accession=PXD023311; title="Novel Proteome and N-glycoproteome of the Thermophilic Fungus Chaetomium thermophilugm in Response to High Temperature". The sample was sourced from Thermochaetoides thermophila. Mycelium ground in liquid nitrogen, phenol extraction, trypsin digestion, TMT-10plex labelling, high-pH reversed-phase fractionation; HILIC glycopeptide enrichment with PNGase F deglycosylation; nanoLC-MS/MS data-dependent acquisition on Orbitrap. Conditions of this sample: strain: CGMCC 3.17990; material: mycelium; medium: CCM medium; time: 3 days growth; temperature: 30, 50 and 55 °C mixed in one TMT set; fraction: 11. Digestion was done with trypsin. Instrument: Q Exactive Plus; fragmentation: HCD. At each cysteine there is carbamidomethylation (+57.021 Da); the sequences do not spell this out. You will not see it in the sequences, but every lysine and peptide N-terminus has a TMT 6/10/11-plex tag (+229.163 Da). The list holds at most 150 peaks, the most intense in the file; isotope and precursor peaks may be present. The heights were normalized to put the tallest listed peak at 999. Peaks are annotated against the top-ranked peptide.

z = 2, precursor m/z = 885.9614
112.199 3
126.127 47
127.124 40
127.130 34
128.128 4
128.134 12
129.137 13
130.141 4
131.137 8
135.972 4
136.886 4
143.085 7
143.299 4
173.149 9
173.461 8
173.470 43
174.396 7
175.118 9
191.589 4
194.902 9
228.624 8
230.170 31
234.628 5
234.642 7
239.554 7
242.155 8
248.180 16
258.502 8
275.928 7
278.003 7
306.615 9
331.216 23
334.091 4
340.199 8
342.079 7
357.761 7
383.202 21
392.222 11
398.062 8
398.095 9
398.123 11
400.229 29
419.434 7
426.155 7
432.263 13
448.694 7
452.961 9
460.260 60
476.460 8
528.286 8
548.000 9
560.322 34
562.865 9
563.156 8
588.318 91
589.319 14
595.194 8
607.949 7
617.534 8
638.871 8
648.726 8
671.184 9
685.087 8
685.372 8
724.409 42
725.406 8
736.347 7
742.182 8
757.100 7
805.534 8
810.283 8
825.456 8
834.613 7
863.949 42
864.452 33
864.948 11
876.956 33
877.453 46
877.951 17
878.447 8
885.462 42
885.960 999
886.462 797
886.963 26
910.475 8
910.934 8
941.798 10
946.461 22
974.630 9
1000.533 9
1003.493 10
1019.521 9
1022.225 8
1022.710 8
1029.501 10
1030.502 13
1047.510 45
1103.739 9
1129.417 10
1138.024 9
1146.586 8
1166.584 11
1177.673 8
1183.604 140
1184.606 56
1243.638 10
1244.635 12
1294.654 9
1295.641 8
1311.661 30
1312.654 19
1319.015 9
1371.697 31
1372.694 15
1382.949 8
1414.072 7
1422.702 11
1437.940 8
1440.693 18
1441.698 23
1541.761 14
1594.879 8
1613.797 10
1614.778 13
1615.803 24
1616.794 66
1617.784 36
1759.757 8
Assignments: {"126.127": "reporter", "127.124": "reporter", "127.130": "reporter", "128.128": "reporter", "128.134": "reporter", "129.137": "reporter", "130.141": "reporter", "131.137": "reporter", "175.118": "y1", "230.170": "intact tag", "331.216": "b1", "383.202": "y4-NH3", "400.229": "y4", "432.263": "a2", "460.260": "b2", "528.286": "y5", "560.322": "a3", "588.318": "b3", "589.319": "b3 iso1", "685.372": "b4", "724.409": "y7", "725.406": "y7 iso1", "825.456": "y8", "876.956": "parent-H2O++", "877.453": "parent-NH3++", "877.951": "parent-NH3++ iso1", "878.447": "parent-NH3++ iso2", "885.960": "parent++", "886.462": "parent++ iso1", "886.963": "parent++ iso2", "946.461": "b7", "1019.521": "a8", "1029.501": "b8-H2O", "1030.502": "b8-H2O iso1", "1047.510": "b8", "1166.584": "y12-NH3", "1183.604": "y12", "1184.606": "y12 iso1", "1243.638": "b10", "1244.635": "b10 iso1", "1311.661": "y13", "1312.654": "y13 iso1", "1371.697": "b11", "1372.694": "b11 iso1", "1422.702": "y14-H2O", "1440.693": "y14", "1441.698": "y14 iso1"}
Sequences that fit:
  TEQPSSSTPVQPAGR, near certain, 99%
Theoretical neutral mass: 1769.9111 Da
Share of listed intensity explained: 77%
Protein match: diacylglycerol O-acyltransferase (CTHT_0009330, G0S0A5)
Protein's organism: Chaetomium thermophilum
Observed mass: 1769.908 Da